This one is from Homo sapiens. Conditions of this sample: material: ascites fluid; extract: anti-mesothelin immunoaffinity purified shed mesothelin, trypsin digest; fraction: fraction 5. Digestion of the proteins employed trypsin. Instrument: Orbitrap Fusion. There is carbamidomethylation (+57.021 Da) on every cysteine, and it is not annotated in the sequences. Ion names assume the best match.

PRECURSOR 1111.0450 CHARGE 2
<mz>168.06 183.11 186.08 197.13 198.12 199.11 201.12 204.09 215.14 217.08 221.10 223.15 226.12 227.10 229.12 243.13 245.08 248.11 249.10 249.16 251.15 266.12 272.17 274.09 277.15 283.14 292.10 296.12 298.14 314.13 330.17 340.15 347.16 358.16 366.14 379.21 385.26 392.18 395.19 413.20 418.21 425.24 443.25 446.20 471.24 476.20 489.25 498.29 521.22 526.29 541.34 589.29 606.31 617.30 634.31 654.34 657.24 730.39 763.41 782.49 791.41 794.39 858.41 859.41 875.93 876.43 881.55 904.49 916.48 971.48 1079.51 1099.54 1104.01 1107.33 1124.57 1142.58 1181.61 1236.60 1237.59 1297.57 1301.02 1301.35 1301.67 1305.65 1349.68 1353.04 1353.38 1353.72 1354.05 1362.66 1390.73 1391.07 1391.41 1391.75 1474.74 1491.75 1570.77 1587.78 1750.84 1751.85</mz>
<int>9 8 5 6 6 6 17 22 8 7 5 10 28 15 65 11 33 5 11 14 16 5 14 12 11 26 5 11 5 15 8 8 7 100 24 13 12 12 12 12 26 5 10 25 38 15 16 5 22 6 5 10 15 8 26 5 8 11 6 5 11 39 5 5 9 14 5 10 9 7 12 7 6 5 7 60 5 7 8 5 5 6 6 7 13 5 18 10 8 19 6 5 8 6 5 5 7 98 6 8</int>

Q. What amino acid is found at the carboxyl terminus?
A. Tyrosine, Y.

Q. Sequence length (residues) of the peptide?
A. A total of 19 residues.

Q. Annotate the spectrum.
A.
198.12 int. PQ-CO
199.11 int. PE-CO
201.12 a2
215.14 int. EL-CO
217.08 int. ES
223.15 int. HL-CO
226.12 int. PQ
227.10 int. PE
229.12 b2
243.13 int. EL
245.08 int. DE
249.16 int. LY-CO
251.15 int. HL
266.12 int. QH
277.15 int. LY
283.14 int. PQG
296.12 int. PES-H2O
314.13 int. PES
330.17 a3
340.15 b3-H2O
358.16 b3
379.21 int. IQH
413.20 int. PESV
443.25 a4
446.20 int. YPQG
471.24 b4
489.25 y4
521.22 int. DELY
526.29 int. PESVI
606.31 a5
617.30 y5
634.31 b5
654.34 int. PESVIQ
730.39 y6
794.39 y14++
859.41 b7
875.93 y15++
876.43 y15++ iso1
916.48 y8
1079.51 b9
1124.57 y10-H2O
1142.58 y10
1305.65 y11
1362.66 y12
1570.77 y14-NH3
1587.78 y14
1750.84 y15
1751.85 y15 iso1

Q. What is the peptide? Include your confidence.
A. LDELYPQGYPESVIQHLGY, probability 0.99